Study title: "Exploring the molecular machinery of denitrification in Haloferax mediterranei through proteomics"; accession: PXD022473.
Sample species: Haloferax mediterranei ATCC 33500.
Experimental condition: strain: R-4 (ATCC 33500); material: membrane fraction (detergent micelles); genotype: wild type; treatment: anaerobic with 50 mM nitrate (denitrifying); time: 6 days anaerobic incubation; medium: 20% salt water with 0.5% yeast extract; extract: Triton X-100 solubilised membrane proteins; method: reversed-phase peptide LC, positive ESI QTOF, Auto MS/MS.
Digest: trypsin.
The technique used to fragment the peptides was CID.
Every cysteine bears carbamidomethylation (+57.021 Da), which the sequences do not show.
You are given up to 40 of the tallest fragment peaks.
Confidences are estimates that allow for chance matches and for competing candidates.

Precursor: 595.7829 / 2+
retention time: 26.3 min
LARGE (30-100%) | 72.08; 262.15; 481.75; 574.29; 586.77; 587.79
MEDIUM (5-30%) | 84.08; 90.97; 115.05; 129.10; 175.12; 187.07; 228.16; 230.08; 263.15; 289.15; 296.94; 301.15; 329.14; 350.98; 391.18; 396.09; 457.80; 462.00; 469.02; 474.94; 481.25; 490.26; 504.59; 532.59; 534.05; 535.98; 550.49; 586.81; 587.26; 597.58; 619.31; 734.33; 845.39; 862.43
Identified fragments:
  72.08 Imm-V
  262.15 y2
  586.77 parent-H2O²⁺
  329.14 b3
  175.12 y1
  230.08 b2
  862.43 y7
  734.33 y6
  301.15 a3
  490.26 y4
  481.25 y8²⁺
  845.39 y7-NH3
  619.31 y5
Proposed peptide: [Carbamyl]-ADVKDEVESR - probable
Chemical formula: C47H79N15O21
Theoretical neutral mass: 1189.5575 Da
Bond coverage: 7 of 9
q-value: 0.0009
Observed mass: 1189.551 Da
Residues the ladder does not order: A1-D2, V7-E8